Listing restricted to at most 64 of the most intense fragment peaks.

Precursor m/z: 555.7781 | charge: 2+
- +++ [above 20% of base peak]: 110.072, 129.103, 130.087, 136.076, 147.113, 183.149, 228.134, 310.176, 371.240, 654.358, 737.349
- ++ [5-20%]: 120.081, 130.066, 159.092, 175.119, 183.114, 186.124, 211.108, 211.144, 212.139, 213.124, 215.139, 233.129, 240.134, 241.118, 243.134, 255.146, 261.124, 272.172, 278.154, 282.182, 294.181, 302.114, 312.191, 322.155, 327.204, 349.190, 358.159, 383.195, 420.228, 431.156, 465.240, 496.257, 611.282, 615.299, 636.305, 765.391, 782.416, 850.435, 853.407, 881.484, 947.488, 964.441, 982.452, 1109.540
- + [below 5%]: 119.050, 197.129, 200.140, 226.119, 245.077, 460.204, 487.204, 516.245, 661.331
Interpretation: KELEDWYK
Confidence in the match: near certain, 99%
Mods: none; Elemental formula: C52H75N11O16; Precursor error: +2.1 ppm; Neutral mass: 1109.542 Da
Labelled peaks: 129.10 y1-H2O | 130.09 y1-NH3 | 136.08 Imm-Y | 147.11 y1 | 159.09 Imm-W | 240.13 b2-H2O | 241.12 b2-NH3 | 310.18 y2 | 358.16 int LED | 431.16 int EDW | 487.20 int ELED | 496.26 y3 | 611.28 y4 | 615.30 b5 | 853.41 y6 | 964.44 b7 | 982.45 y7

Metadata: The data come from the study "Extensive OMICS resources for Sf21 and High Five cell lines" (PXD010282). The study covers Spodoptera frugiperda and Trichoplusia ni. The peptides result from digestion with trypsin. Note that fragments of known charge are reported as if singly charged.